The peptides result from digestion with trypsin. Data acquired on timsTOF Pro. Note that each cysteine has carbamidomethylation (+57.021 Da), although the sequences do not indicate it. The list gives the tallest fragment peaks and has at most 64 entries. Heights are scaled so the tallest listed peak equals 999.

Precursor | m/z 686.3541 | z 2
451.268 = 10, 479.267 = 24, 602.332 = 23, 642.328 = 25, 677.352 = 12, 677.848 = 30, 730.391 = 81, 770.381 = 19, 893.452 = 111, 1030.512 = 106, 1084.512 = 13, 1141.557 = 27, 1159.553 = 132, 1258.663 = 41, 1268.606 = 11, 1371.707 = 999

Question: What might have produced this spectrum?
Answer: LVEHYQANELR
Probability: 0.99

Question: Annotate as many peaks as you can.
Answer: 451.268 a4, 479.267 b4, 602.332 y5, 642.328 b5, 677.352 precursor-18^2+, 677.848 precursor-17^2+, 730.391 y6, 770.381 b6, 893.452 y7, 1030.512 y8, 1084.512 b9, 1141.557 y9-18, 1159.553 y9, 1371.707 precursor

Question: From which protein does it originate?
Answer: Thioredoxin-like fold domain-containing protein (AM587_10002894, A0A0W8BXY3), residues 67 to 77 (shared; other genes: 3).

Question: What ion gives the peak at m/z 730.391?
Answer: The peak at m/z 730.391 comes from y6, that is, the last 6 residues (QANELR), charge 1+.

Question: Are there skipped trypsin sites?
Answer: There are none.